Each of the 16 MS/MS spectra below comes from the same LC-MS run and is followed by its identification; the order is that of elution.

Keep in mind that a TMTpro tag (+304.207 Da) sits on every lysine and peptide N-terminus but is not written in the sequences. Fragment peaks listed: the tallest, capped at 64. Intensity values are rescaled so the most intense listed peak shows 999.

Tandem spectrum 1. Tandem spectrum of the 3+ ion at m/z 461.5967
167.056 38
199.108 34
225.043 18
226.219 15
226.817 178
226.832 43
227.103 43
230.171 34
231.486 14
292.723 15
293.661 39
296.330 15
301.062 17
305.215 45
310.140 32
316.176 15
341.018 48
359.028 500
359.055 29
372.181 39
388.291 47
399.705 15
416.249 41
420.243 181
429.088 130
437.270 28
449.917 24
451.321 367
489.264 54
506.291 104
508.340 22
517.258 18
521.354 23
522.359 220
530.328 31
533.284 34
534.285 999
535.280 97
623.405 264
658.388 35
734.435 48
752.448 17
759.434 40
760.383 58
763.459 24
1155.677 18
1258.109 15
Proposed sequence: DNPETAK - 99%
Chemical formula: C47[13C]14H101N11[15N]4O20
Cleavages seen: 6 of 6
Explained peaks:
199.108	internal-PE-CO
227.103	internal-PE
305.215	cleaved tag
416.249	y_5-H2O++
420.243	b_1
451.321	y_1
506.291	a_2
517.258	b_2-NH3
522.359	y_2
534.285	b_2
623.405	y_3
734.435	y_4-H2O
752.448	y_4
760.383	b_4

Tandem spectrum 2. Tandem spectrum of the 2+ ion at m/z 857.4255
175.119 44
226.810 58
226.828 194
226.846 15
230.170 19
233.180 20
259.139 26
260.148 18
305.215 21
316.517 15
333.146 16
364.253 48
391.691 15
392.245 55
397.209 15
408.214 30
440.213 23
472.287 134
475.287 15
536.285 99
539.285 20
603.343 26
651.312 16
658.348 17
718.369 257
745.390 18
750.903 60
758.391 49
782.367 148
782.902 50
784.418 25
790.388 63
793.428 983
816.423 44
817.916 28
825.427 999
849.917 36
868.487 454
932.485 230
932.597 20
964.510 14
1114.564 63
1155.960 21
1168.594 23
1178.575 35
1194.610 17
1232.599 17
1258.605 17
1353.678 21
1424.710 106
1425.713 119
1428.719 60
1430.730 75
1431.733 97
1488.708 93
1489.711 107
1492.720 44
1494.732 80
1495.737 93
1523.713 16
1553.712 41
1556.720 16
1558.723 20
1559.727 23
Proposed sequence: SM[Oxidation]QDPIADM[Oxidation]LTR - 90%
Chemical formula: C64[13C]7H121N17[15N]2O25S2
Cleavages seen: 6 of 11
Explained peaks:
175.119	y_1
259.139	y_2-NH3
305.215	cleaved tag
364.253	a_1
392.245	b_1
472.287	y_4-CH4SO
536.285	y_4
539.285	b_2
603.343	b_3-CH4SO
651.312	y_5
658.348	y_6-CH4SO
718.369	b_4-CH4SO
782.367	b_4
825.427	p-CH4SO++
868.487	y_8-CH4SO
932.485	y_8
1114.564	b_8-CH4SO
1178.575	b_8
1258.605	y_11-CH4SO

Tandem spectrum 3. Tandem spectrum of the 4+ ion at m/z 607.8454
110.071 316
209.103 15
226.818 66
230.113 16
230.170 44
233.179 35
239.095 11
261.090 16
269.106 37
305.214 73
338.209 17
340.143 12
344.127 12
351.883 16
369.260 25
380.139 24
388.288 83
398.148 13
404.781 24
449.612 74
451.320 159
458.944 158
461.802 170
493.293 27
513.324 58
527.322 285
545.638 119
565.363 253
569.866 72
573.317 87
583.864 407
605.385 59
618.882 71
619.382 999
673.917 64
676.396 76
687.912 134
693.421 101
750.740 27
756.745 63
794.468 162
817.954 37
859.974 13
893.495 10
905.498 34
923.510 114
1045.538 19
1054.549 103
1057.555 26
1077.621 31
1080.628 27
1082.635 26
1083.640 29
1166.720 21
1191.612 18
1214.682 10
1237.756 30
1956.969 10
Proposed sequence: KANMLAHMETQNK - 99%
Chemical formula: C86[13C]21H181N23[15N]6O29S2
Cleavages seen: 12 of 12
Explained peaks:
110.071	imm. H
209.103	internal-AH
230.113	internal-TQ
261.090	internal-ME
269.106	internal-HM
305.214	cleaved tag
340.143	internal-AHM
369.260	b_1++
380.139	internal-HME-H2O
398.148	internal-HME
404.781	b_2++
451.320	y_1
458.944	b_7+++
461.802	b_3++
527.322	b_4++
545.638	b_9+++
565.363	y_2
583.864	b_5++
619.382	b_6++
676.396	y_3-NH3
687.912	b_7++
693.421	y_3
794.468	y_4
817.954	b_9++
905.498	y_5-H2O
923.510	y_5
1054.549	y_6
1166.720	b_5
1191.612	y_7
1214.682	p++
1237.756	b_6

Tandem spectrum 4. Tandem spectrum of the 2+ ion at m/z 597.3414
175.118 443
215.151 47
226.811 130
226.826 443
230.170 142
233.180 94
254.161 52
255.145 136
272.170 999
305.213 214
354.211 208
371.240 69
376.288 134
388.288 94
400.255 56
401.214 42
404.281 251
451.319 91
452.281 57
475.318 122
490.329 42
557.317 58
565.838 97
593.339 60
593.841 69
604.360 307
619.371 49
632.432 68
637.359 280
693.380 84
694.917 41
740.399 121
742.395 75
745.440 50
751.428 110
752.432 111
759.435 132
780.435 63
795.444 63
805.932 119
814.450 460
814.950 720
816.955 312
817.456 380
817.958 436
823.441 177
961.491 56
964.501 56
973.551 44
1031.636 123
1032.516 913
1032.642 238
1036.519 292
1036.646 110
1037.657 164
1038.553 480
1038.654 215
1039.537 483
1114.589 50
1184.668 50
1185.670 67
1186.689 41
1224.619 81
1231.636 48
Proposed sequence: FANWPVR - 90%
Chemical formula: C51[13C]7H85N13[15N]2O12
Cleavages seen: 4 of 6
Explained peaks:
175.118	y_1
305.213	cleaved tag
354.211	y_3-NH3
371.240	y_3
452.281	b_1
557.317	y_4
637.359	b_3
742.395	y_6
795.444	a_4
823.441	b_4
Apparently also in the isolation window: VAEFFGKEPR, 3+, precursor 596.68. Ions: y_2 272.170, y_3 401.214, b_2 475.318, b_3 604.360, b_4 751.428, y_7 1184.668

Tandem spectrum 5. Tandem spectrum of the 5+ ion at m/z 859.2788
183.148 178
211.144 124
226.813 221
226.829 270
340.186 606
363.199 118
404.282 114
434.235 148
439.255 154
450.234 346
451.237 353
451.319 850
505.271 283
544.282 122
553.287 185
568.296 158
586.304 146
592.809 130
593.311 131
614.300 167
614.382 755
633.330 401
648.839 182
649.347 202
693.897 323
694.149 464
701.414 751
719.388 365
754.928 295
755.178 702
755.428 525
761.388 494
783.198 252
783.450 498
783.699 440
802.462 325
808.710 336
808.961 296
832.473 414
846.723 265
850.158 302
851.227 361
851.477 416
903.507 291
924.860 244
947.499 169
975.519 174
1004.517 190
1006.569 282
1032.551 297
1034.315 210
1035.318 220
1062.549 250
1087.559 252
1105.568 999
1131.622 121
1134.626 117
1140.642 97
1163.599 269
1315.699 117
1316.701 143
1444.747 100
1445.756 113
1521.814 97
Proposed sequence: YSVLEREDKPTTSKPGAPFITSTLQQAASTR - 90%
Chemical formula: C171[13C]21H314N44[15N]6O59
Cleavages seen: 10 of 30
Explained peaks:
363.199	y_3
434.235	y_4
505.271	y_5
633.330	y_6
648.839	b_8++
649.347	b_8++ M+1
761.388	y_7
924.860	b_17+++
975.519	y_9
1062.549	y_10
1163.599	y_11

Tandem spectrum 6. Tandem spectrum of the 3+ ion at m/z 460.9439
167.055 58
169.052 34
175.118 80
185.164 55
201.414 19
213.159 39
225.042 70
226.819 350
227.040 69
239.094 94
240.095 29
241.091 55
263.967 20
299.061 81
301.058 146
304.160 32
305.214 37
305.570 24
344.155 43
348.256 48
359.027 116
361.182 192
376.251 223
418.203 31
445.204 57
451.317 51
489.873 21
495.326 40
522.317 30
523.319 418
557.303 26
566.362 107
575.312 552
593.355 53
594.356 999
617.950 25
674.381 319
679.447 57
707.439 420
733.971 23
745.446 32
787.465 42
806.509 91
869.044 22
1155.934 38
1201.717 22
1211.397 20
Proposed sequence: AFAIVITGER - 99%
Chemical formula: C57[13C]7H106N14[15N]2O17
Cleavages seen: 8 of 9
Explained peaks:
175.118	y_1
185.164	internal-IV-CO
213.159	internal-IV
304.160	y_2
305.214	cleaved tag
344.155	y_3-NH3
348.256	a_1
361.182	y_3
376.251	b_1
445.204	y_4-NH3
495.326	a_2
523.319	b_2
557.303	y_5-H2O
566.362	a_3
575.312	y_5
594.356	b_3
674.381	y_6
679.447	a_4
707.439	b_4
787.465	y_7
806.509	b_5

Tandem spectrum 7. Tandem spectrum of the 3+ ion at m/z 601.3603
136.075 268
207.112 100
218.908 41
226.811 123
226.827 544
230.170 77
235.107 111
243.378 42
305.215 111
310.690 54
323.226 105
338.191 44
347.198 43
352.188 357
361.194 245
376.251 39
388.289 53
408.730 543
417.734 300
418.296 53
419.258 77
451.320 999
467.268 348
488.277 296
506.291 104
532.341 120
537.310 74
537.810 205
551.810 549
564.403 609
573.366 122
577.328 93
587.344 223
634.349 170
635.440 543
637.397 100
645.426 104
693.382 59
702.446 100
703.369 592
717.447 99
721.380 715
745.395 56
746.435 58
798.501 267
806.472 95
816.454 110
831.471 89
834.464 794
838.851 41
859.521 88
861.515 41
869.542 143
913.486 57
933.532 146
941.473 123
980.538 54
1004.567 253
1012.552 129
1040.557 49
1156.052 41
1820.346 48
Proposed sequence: GSGAGSLVAYALK - 98%
Chemical formula: C69[13C]14H138N16[15N]4O23
Cleavages seen: 10 of 12
Explained peaks:
136.075	imm. Y
207.112	internal-AY-CO
235.107	internal-AY
305.215	cleaved tag
451.320	y_1
488.277	b_3-H2O
506.291	b_3
564.403	y_2
577.328	b_4
634.349	b_5
635.440	y_3
693.382	a_6
703.369	b_6-H2O
721.380	b_6
798.501	y_4
806.472	a_7
816.454	b_7-H2O
834.464	b_7
869.542	y_5
933.532	b_8
1004.567	b_9

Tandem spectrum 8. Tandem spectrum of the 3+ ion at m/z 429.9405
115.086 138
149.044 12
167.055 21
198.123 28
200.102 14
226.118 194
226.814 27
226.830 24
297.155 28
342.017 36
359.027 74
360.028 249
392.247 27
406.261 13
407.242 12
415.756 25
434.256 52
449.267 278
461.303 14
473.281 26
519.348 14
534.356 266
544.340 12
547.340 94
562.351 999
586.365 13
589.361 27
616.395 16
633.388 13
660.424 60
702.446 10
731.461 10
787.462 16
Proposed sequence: GVAGLINAIR - 90%
Chemical formula: C51[13C]7H103N15[15N]2O15
Cleavages seen: 4 of 9
Explained peaks:
461.303	b_2
473.281	y_4
586.365	y_5
589.361	b_4
702.446	b_5

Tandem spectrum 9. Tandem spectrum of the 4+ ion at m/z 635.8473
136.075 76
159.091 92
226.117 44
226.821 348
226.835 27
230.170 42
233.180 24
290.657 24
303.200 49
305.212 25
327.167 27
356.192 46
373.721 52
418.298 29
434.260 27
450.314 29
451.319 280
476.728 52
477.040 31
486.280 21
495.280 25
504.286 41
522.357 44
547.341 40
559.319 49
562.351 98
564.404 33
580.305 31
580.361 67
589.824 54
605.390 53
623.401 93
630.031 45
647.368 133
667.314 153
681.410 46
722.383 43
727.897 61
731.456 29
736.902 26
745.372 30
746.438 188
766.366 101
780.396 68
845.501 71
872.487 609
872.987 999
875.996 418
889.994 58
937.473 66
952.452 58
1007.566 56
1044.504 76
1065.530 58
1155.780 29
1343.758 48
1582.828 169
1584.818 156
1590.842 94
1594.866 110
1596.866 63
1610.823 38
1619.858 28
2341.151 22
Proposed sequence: QM[Oxidation]ADWLIQNIPQTTEK - 99%
Chemical formula: C100[13C]14H184N24[15N]4O34S
Cleavages seen: 8 of 15
Explained peaks:
159.091	imm. W
305.212	cleaved tag
451.319	y_1
495.280	y_6-H2O++
504.286	y_6++
562.351	y_2-H2O
580.305	b_2
580.361	y_2
681.410	y_3
766.366	b_4
952.452	b_5
1007.566	y_6
1065.530	b_6

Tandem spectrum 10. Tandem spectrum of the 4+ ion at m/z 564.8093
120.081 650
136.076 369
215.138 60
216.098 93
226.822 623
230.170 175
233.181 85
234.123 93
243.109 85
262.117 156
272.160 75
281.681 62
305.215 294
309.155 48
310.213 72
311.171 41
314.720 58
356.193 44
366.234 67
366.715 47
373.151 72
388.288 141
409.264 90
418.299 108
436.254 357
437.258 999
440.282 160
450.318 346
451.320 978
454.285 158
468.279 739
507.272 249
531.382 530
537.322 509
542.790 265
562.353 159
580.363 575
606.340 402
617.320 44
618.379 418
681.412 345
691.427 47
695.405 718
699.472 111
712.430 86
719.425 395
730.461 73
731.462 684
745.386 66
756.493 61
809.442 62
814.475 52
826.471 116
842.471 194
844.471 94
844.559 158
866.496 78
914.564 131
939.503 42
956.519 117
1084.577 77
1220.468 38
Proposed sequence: YLNFNQLSQYTEK - 99%
Chemical formula: C91[13C]14H160N20[15N]4O30
Cleavages seen: 9 of 12
Explained peaks:
120.081	imm. F
136.076	imm. Y
281.681	y_2-H2O++
305.215	cleaved tag
356.193	internal-NQL
440.282	a_1
451.320	y_1
468.279	b_1
562.353	y_2-H2O
580.363	y_2
681.412	y_3
695.405	b_3
814.475	a_4
826.471	y_4-H2O
842.471	b_4
844.471	y_4
956.519	b_5
1084.577	b_6
Apparently also in the isolation window: SDVLFNFNK, 3+, precursor 564.66. Ions: b_2 507.272, b_3 606.340, y_3 712.430, b_4 719.425, b_5 866.496

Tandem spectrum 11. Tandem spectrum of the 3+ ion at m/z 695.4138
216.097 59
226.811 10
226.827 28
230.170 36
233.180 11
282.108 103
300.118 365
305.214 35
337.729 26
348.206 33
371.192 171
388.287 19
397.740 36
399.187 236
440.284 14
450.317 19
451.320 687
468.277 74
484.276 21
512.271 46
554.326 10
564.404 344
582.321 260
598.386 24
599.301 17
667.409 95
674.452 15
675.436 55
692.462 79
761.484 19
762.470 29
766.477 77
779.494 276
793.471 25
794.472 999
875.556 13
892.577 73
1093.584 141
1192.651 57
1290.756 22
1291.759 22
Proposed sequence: YNLVPSDVISQIK - 99%
Chemical formula: C83[13C]14H160N18[15N]4O27
Cleavages seen: 9 of 12
Explained peaks:
216.097	internal-SQ
282.108	internal-PSD-H2O
300.118	internal-PSD
305.214	cleaved tag
399.187	internal-VPSD
440.284	a_1
451.320	y_1
468.277	b_1
512.271	internal-PSDVI
554.326	a_2
564.404	y_2
582.321	b_2
599.301	internal-PSDVIS
667.409	a_3
674.452	y_3-H2O
675.436	y_3-NH3
692.462	y_3
761.484	y_4-H2O
762.470	y_4-NH3
766.477	a_4
779.494	y_4
794.472	b_4
875.556	y_5-NH3
892.577	y_5
1093.584	b_7
1192.651	b_8
1290.756	y_9
1291.759	y_9 M+1

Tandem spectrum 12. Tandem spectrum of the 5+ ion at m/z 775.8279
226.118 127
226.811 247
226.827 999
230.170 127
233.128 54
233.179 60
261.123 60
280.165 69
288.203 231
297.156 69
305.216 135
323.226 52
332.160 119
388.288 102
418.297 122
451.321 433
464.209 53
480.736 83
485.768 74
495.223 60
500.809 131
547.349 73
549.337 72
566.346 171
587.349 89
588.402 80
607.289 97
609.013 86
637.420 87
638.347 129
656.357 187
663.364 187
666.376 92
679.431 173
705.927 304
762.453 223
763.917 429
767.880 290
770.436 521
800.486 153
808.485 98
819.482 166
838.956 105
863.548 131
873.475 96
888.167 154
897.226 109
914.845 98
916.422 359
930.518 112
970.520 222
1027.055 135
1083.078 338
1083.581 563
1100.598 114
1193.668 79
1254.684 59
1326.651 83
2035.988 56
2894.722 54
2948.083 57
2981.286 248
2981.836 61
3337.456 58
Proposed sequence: LMDLSINKNWIDKEEYPQSAAIDLR - 90%
Chemical formula: C155[13C]21H283N37[15N]6O51S
Cleavages seen: 9 of 24
Explained peaks:
288.203	y_2
418.297	b_1
485.768	y_9++
549.337	b_2
587.349	y_5
762.453	b_8++
819.482	b_9++
873.475	y_8
914.845	b_15+++
970.520	y_9

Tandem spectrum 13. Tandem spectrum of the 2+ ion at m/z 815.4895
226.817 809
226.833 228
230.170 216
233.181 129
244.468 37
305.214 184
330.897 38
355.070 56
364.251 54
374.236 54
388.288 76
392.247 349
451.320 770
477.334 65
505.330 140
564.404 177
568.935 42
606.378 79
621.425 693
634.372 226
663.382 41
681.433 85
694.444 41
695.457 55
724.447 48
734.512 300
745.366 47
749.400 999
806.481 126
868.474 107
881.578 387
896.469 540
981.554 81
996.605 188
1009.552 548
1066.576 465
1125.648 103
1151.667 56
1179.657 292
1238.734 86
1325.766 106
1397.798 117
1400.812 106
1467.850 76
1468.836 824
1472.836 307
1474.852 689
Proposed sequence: SLEDFLGLK - 99%
Chemical formula: C63[13C]14H126N12[15N]4O21
Cleavages seen: 8 of 8
Explained peaks:
305.214	cleaved tag
364.251	a_1
392.247	b_1
451.320	y_1
477.334	a_2
505.330	b_2
564.404	y_2
606.378	a_3
621.425	y_3
634.372	b_3
734.512	y_4
749.400	b_4
806.481	p-H2O++
868.474	a_5
881.578	y_5
896.469	b_5
981.554	a_6
996.605	y_6
1009.552	b_6
1066.576	b_7
1125.648	y_7
1151.667	a_8
1179.657	b_8
1238.734	y_8

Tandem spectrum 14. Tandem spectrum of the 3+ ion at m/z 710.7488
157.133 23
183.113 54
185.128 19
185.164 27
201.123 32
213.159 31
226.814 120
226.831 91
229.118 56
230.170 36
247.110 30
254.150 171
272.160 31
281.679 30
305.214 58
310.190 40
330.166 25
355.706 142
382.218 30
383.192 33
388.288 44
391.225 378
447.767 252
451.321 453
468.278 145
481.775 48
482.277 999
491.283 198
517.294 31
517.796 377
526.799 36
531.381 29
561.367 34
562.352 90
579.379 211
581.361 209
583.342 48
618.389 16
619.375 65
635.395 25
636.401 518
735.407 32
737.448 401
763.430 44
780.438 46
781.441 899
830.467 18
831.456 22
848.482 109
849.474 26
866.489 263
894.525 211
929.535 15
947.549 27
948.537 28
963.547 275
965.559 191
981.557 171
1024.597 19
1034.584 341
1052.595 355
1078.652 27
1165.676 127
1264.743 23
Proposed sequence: YIEALSAIVETGQK - 99%
Chemical formula: C84[13C]14H162N18[15N]4O29
Cleavages seen: 12 of 13
Explained peaks:
157.133	internal-AL-CO
183.113	internal-LS-H2O
185.128	internal-AL
185.164	internal-IV-CO
201.123	internal-LS
213.159	internal-IV
229.118	internal-VE
254.150	internal-ALS-H2O
272.160	internal-ALS
281.679	y_2-NH3++
305.214	cleaved tag
310.190	y_3-NH3++
330.166	internal-VET
451.321	y_1
468.278	b_1
517.294	y_12+++
561.367	y_2-H2O
562.352	y_2-NH3
579.379	y_2
581.361	b_2
618.389	y_3-H2O
619.375	y_3-NH3
636.401	y_3
737.448	y_4
763.430	b_4-H2O
781.441	b_4
848.482	y_5-H2O
866.489	y_5
894.525	b_5
947.549	y_6-H2O
948.537	y_6-NH3
963.547	b_6-H2O
965.559	y_6
981.557	b_6
1024.597	a_7
1034.584	b_7-H2O
1052.595	b_7
1078.652	y_7
1165.676	b_8
1264.743	b_9

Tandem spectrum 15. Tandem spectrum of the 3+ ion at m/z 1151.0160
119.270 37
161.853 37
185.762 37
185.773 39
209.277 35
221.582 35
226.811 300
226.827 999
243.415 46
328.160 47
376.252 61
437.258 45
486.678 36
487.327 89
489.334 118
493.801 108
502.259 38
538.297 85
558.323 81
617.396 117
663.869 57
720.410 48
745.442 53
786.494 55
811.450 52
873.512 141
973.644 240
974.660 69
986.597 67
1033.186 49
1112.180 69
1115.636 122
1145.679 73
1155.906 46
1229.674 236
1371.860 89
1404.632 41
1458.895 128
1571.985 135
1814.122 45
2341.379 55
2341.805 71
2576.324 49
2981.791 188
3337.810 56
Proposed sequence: AIQQQIENPLAQQILSGELVPGKVIR - 90%
Chemical formula: C142[13C]14H266N38[15N]4O44
Cleavages seen: 12 of 25
Explained peaks:
328.160	internal-AQQ
376.252	b_1
487.327	y_6++
489.334	b_2
538.297	internal-PLAQQ
617.396	b_3
745.442	b_4
786.494	y_12++
873.512	b_5
973.644	y_6
986.597	b_6
1115.636	b_7
1229.674	b_8
1371.860	y_10
1458.895	y_11
1571.985	y_12

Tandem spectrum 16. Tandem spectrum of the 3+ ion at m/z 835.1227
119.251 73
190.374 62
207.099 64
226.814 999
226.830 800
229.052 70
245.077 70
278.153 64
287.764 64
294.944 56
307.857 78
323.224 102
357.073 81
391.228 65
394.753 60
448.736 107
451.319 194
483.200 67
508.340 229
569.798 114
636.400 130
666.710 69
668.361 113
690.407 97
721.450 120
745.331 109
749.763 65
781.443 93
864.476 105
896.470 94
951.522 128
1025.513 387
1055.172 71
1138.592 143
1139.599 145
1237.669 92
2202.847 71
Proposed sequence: TFDLDELVTTLSGGNGAGK - 99%
Chemical formula: C97[13C]14H181N23[15N]4O37
Cleavages seen: 11 of 18
Explained peaks:
451.319	y_1
508.340	y_2
636.400	y_4
668.361	b_3
781.443	b_4
864.476	y_7
896.470	b_5
951.522	y_8
1025.513	b_6
1138.592	b_7
1139.599	b_7 M+1
1237.669	b_8

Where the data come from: The protein sample was treated with trypsin for digestion. What were the spectra measured on? Orbitrap Fusion Lumos.